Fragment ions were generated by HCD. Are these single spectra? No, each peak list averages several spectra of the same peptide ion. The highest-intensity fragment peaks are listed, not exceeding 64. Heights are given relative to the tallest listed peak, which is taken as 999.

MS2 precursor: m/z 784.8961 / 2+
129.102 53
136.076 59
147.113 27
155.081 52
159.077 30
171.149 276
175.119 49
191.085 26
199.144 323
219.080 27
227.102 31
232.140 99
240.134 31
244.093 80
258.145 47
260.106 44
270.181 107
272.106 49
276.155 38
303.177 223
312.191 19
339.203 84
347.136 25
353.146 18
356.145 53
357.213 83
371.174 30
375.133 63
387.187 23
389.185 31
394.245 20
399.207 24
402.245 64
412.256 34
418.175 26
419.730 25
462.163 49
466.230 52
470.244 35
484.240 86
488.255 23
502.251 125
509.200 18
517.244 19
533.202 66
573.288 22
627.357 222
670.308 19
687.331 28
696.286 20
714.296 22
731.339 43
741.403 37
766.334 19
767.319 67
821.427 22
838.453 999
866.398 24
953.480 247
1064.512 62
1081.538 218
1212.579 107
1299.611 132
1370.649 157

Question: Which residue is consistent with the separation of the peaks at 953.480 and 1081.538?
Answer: The gap equals 128.058 and corresponds to glutamine (Q), which has a residue mass of 128.059.

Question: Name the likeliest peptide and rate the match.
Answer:
1) VVASMQDPNPQVAGR [secure]

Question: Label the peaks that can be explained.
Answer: 838.453 = y8, 199.144 = b2, 171.149 = a2, 953.480 = y9, 303.177 = y3, 627.357 = y6, 1081.538 = y10, 1370.649 = y13, 1299.611 = y12, 270.181 = b3, 1212.579 = y11, 232.140 = y2, 339.203 = b4-H2O, 357.213 = b4, 244.093 = QD internal, 402.245 = y4, 375.133 = MQD internal, 1064.512 = y10-NH3, 462.163 = SMQD internal, 175.119 = y1, 258.145 = VAS internal, 260.106 = MQ internal, 731.339 = b7, 741.403 = y7, 470.244 = b5-H2O, 240.134 = VAS-H2O internal, 389.185 = VASM internal, 159.077 = AS internal, 219.080 = SM internal, 191.085 = SM-CO internal, 418.175 = ASMQ internal, 419.730 = y8++, 347.136 = SMQ internal, 488.255 = b5, 821.427 = y8-NH3

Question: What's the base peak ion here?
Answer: The ion y8 gives the peak at m/z 838.453; it corresponds to the last 8 residues (PNPQVAGR), charge 1+.